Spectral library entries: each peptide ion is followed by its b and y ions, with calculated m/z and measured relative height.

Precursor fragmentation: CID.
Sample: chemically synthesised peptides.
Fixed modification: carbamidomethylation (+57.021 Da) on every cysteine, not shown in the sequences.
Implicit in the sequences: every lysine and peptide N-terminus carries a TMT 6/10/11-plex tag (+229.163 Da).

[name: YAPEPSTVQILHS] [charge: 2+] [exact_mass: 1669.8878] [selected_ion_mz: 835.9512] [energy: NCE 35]
243.1088:7 y2
356.1928:14 y3
393.2336:19 b1
464.2707:42 b2
469.2769:7 y4
597.3355:7 y5
690.3660:100 b4
696.4039:5 y6
787.4188:7 b5
797.4516:7 y7
874.4508:7 b6
975.4985:9 b7
981.5364:19 y9
1074.5669:19 b8
1202.6255:19 b9
1207.6317:14 y11
1278.6688:2 y12
1315.7096:16 b10
1428.7936:19 b11
$$$$

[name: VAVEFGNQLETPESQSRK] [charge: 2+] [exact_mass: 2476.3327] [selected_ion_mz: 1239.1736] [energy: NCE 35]
376.2757:9 y1
400.2757:10 b2
499.3441:19 b3
532.3768:4 y2
619.4089:2 y3
628.3867:31 b4
702.3882:1 y10 2+
747.4675:9 y4
766.4175:1 y11 2+
775.4551:18 b5
823.4390:5 y12 2+
832.4766:12 b6
834.4995:40 y5
851.9497:8 y13 2+
925.4839:24 y14 2+
946.5195:14 b7
963.5421:11 y6
990.0052:12 y15 2+
1039.5394:10 y16 2+
1051.5394:10 b17 2+
1060.5948:100 y7
1074.5781:36 b8
1161.6425:91 y8
1187.6622:25 b9
1290.6851:25 y9
1316.7048:69 b10
1403.7692:24 y10
1417.7524:43 b11
1514.8052:6 b12
1531.8278:9 y11
1643.8478:30 b13
1645.8707:14 y12
1702.8921:22 y13
1730.8799:6 b14
1849.9606:35 y14
1858.9385:6 b15
1979.0032:19 y15
$$$$

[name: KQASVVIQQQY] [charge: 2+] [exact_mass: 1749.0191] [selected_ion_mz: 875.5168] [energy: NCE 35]
310.1397:2 y2
438.1983:3 y3
486.8158:10 b5 2+
536.3500:23 b6 2+
566.2569:4 y4
587.4281:4 b1
592.8920:23 b7 2+
656.9213:38 b8 2+
679.3409:4 y5
715.4867:3 b2
720.9506:58 b9 2+
778.4094:3 y6
784.9799:100 b10 2+
786.5238:8 b3
972.6243:20 b5
1071.6926:38 b6
1184.7767:45 b7
1312.8353:25 b8
1440.8939:7 b9
$$$$

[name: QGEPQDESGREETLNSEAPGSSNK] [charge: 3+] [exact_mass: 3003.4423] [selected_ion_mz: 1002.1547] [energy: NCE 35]
358.2288:9 b1
376.2757:6 y1
409.7321:6 y6 2+
415.2502:7 b2
445.2507:1 y7 2+
490.3187:5 y2
544.2928:49 b3
577.3507:5 y3
641.3456:1 b4
657.3178:6 b10 2+
664.3827:9 y4
721.4042:15 y5
769.4042:6 b5
786.3604:24 b12 2+
818.4570:95 y6
836.8842:9 b13 2+
884.4312:76 b6
889.4941:45 y7
893.4263:12 b14 2+
924.4684:5 y15 2+
950.4478:26 b15 2+
952.9792:7 y16 2+
993.9637:1 b16 2+
1013.4737:13 b7
1018.5367:4 y8
1058.4850:48 b17 2+
1061.0165:100 y18 2+
1094.0035:44 b18 2+
1100.5057:5 b8
1105.5687:14 y9
1118.5300:8 y19 2+
1142.5300:4 b19 2+
1157.5272:4 b9
1171.0406:6 b20 2+
1182.5593:2 y20 2+
1214.5568:11 b21 2+
1219.6116:11 y10
1231.0857:62 y21 2+
1258.0728:5 b22 2+
1295.6069:3 y22 2+
1313.6283:1 b10
1315.0942:8 b23 2+
1324.1177:27 y23 2+
1332.6957:4 y11
1433.7434:10 y12
1442.6709:1 b11
1562.7859:5 y13
1571.7135:2 b12
1691.8285:2 y14
1785.8452:2 b14
1899.8882:2 b15
$$$$

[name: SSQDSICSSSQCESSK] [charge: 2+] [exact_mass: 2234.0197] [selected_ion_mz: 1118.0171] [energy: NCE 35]
317.2022:2 b1
376.2757:7 y1
404.2343:3 b2
463.3078:10 y2
532.2928:13 b3
550.3398:26 y3
647.3198:100 b4
679.3824:10 y4
734.3518:29 b5
839.4130:24 y5
847.4359:23 b6
916.4036:6 y14 2+
967.4716:10 y6
1007.4666:19 b7
1054.5037:40 y7
1094.4985:19 b8
1141.5356:18 y8
1181.5306:7 b9
1228.5677:19 y9
1268.5626:6 b10
1388.5984:44 y10
1396.6212:12 b11
1501.6824:9 y11
1556.6519:3 b12
1588.7145:79 y12
1685.6945:17 b13
1703.7413:9 y13
1772.7264:3 b14
1831.7999:3 y14
1859.7585:4 b15
1918.8320:4 y15
$$$$

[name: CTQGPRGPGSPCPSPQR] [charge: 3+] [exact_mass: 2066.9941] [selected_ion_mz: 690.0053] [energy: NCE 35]
292.6612:1 y5 2+
390.2009:14 b1
400.2303:9 y3
421.2029:7 y7 2+
465.2449:38 b6 2+
487.2623:6 y4
491.2485:14 b2
493.7556:12 b7 2+
541.7560:3 y10 2+
570.2667:4 y11 2+
570.7927:12 b9 2+
584.3151:38 y5
614.3087:42 b10 2+
619.3071:26 b3
648.3173:4 y12 2+
662.8351:15 b11 2+
676.3286:41 b4
696.8437:2 y13 2+
725.3544:14 y14 2+
742.8504:72 b12 2+
744.3458:28 y6
773.3813:6 b5
789.3837:13 y15 2+
791.3768:6 b13 2+
834.8928:100 b14 2+
839.9075:34 y16 2+
841.3985:65 y7
883.4192:4 b15 2+
928.4305:8 y8
929.4824:8 b6
947.4485:52 b16 2+
985.4520:9 y9
986.5039:3 b7
1082.5048:12 y10
1083.5566:7 b8
1139.5262:34 y11
1140.5781:18 b9
1227.6102:6 b10
1484.6936:1 b12
$$$$

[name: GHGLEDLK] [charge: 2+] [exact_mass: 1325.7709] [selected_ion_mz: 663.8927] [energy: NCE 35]
287.1917:6 b1
376.2757:23 y1
419.7165:2 b6 2+
423.7603:2 y5 2+
424.2506:10 b2
476.2585:2 b7 2+
481.2720:8 b3
489.3598:100 y2
520.8005:10 y7 2+
594.3561:10 b4
604.3867:17 y3
723.3987:14 b5
733.4293:12 y4
838.4257:98 b6
846.5134:8 y5
903.5349:22 y6
951.5097:10 b7
1040.5938:8 y7
$$$$

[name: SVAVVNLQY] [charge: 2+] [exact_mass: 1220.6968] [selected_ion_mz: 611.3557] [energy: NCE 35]
182.0812:4 y1
310.1397:37 y2
416.2707:7 b2
423.2238:15 y3
487.3078:15 b3
537.2667:59 y4
586.3762:85 b4
636.3351:26 y5
685.4446:93 b5
735.4036:7 y6
799.4875:100 b6
912.5716:100 b7
1040.6301:11 b8
$$$$

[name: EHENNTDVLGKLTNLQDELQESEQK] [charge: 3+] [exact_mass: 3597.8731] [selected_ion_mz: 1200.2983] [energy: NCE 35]
359.2128:4 b1
376.2757:7 y1
477.7276:1 b6 2+
496.2717:9 b2
504.3343:12 y2
535.2410:2 b7 2+
584.7752:1 b8 2+
625.3143:12 b3
633.3769:6 y3
641.3173:2 b9 2+
669.8280:1 b10 2+
720.4089:24 y4
731.8648:1 y10 2+
739.3572:7 b4
848.4570:34 b11 2+
849.4515:22 y5
853.4001:10 b5
895.9521:3 y13 2+
904.9990:13 b12 2+
952.4941:1 y14 2+
954.4478:6 b6
955.5228:18 b13 2+
977.5101:16 y6
1012.5443:43 b14 2+
1069.4747:100 b7
1090.5941:21 y7
1131.1230:9 y15 2+
1133.1156:31 b16 2+
1159.6338:34 y16 2+
1168.5432:56 b8
1190.6290:4 b17 2+
1216.1759:10 y17 2+
1219.6367:44 y8
1255.1504:22 b18 2+
1265.7101:63 y18 2+
1281.6273:18 b9
1311.6924:24 b19 2+
1323.2235:9 y19 2+
1334.6637:18 y9
1338.6487:6 b10
1373.7474:10 y20 2+
1375.7217:15 b20 2+
1430.7688:7 y21 2+
1440.2430:21 b21 2+
1462.7223:12 y10
1483.7590:3 b22 2+
1487.7903:16 y22 2+
1548.2803:9 b23 2+
1552.3116:2 y23 2+
1575.8064:9 y11
1612.3096:13 b24 2+
1620.8411:14 y24 2+
1689.8492:11 y12
1695.9066:5 b11
1790.8970:10 y13
1808.9907:2 b12
1903.9810:5 y14
$$$$

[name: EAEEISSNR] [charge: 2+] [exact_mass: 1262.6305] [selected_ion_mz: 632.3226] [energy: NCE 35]
288.6586:2 y5 2+
289.1619:4 y2
353.1799:1 y6 2+
359.2128:36 b1
376.1939:8 y3
417.7012:3 y7 2+
430.2499:22 b2
453.2198:2 y8 2+
463.2259:15 y4
559.2925:68 b3
576.3100:67 y5
688.3351:100 b4
705.3526:38 y6
801.4192:57 b5
834.3952:22 y7
888.4512:36 b6
905.4323:48 y8
975.4832:14 b7
1089.5261:41 b8
$$$$

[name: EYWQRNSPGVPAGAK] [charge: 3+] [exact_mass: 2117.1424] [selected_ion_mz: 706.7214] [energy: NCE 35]
336.7157:9 y5 2+
359.2128:8 b1
376.2757:11 y1
447.3128:4 y2
463.2870:2 y8 2+
496.7612:9 b5 2+
504.3343:22 y3
506.8031:2 y9 2+
522.2761:7 b2
553.7827:6 b6 2+
563.8245:1 y10 2+
575.3714:18 y4
597.2987:13 b7 2+
641.8751:4 y11 2+
645.8251:2 b8 2+
672.4242:100 y5
674.3358:55 b9 2+
708.3555:2 b3
723.8700:31 b10 2+
771.4926:7 y6
772.3964:7 b11 2+
798.9440:13 y13 2+
807.9149:10 b12 2+
828.5141:4 y7
836.4140:15 b4
871.9442:6 b14 2+
880.4757:15 y14 2+
925.5668:13 y8
992.5151:1 b5
1012.5989:3 y9
1106.5581:1 b6
1126.6418:3 y10
1193.5901:3 b7
1290.6428:1 b8
1347.6643:2 b9
1446.7328:14 b10
$$$$

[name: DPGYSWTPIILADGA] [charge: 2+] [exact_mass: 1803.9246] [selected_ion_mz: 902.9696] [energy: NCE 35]
333.1405:7 y4
345.1971:12 b1
442.2499:3 b2
446.2245:19 y5
499.2714:3 b3
559.3086:15 y6
662.3347:55 b4
672.3926:8 y7
749.3668:25 b5
769.4454:75 y8
870.4931:96 y9
935.4460:63 b6
1036.4938:100 b7
1056.5724:7 y10
1133.5465:3 b8
1143.6045:44 y11
1246.6306:27 b9
1359.7146:37 b10
1460.7421:15 y14
1472.7987:14 b11
$$$$

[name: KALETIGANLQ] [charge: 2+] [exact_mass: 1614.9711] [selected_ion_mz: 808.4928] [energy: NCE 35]
501.3234:9 b5 2+
557.8654:15 b6 2+
586.3762:16 b7 2+
587.4281:3 b1
621.8947:26 b8 2+
658.4652:1 b2
678.9162:100 b9 2+
735.4583:92 b10 2+
771.5493:4 b3
900.5919:7 b4
1001.6395:5 b5
1114.7236:11 b6
1171.7451:3 b7
1242.7822:6 b8
1356.8251:2 b9
$$$$